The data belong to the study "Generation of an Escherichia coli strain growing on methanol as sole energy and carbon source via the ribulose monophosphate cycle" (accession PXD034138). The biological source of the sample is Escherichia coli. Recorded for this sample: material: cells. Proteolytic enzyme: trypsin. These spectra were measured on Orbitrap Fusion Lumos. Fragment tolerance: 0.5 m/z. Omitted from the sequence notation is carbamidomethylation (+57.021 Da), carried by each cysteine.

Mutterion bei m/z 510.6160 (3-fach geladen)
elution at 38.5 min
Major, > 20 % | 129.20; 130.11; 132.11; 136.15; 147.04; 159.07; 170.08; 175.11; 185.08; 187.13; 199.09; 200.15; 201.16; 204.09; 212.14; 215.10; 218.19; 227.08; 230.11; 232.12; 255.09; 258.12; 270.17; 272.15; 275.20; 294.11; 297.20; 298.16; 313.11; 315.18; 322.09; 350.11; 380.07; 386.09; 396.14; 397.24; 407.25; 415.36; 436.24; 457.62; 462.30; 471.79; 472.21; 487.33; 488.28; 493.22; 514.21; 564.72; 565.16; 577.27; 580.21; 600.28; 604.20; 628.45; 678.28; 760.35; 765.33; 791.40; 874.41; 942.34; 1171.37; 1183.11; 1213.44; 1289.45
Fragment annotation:
ion	m/z
y1	147.04
y2	218.19
y6	628.45
y6^2	315.18
y10^2	580.21
b2	258.12
b4	472.21
b9^2	564.72
b10^2	600.28
b12^3	462.30
y2-H2O	200.15
y3-H2O	313.11
y5-NH3	514.21
a2	230.11
y7 or b6	765.33
W immonium	159.07
Possible sequences:
* AWLTHRHPEALAK: 99%
Modifications: none
Theoretical neutral mass: 1528.8263 Da
Matched intensity: 27%
Bonds covered: 8 of 12
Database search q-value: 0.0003
Protein match: Catalase-peroxidase 1 (katG1, Q7A978)
Residues: 202-214
Species: Escherichia coli
Neutral mass: 1528.826 Da